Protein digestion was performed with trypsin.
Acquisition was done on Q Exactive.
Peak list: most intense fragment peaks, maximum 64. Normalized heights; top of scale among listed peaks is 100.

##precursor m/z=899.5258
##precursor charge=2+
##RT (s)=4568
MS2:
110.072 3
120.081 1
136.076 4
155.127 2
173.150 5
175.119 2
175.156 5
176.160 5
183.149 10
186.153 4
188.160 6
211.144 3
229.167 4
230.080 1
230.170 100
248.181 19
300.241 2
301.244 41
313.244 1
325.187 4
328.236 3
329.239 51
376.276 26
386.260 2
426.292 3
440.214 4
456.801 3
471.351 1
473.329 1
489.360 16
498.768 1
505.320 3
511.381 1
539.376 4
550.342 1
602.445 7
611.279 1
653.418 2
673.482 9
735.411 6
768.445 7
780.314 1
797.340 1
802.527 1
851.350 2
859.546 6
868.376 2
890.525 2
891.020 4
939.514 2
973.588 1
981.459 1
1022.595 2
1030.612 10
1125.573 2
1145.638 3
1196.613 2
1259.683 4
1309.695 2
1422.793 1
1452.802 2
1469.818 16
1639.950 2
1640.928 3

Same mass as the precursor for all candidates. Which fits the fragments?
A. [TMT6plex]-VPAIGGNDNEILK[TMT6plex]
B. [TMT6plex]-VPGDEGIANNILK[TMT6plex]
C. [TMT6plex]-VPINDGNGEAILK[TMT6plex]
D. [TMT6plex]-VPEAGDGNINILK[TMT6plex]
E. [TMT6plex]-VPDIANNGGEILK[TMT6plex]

Option C.

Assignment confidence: firm, 99%
Interpreted peaks: y1 at 376.276, y2 at 489.360, y3 at 602.445, y4 at 673.482, y5 at 802.527, y6 at 859.546, y7 at 973.588, y8 at 1030.612, y9 at 1145.638, y10 at 1259.683, y12 at 1469.818, y12^2 at 735.411, b1 at 329.239, b2 at 426.292, b3 at 539.376, b4 at 653.418, b5 at 768.445, b7 at 939.514, b9 at 1125.573, b10 at 1196.613, b11 at 1309.695, b12 at 1422.793, y2-18 at 471.351, y12-17 at 1452.802, a1 at 301.244, a3 at 511.381, precursor-18^2 at 890.525, precursor-17^2 at 891.020, int. PI-28 at 183.149, int. PI at 211.144, int. ND at 230.080, int. PIN at 325.187, int. PIND at 440.214, int. PINDGN at 611.279, tag ion at 230.170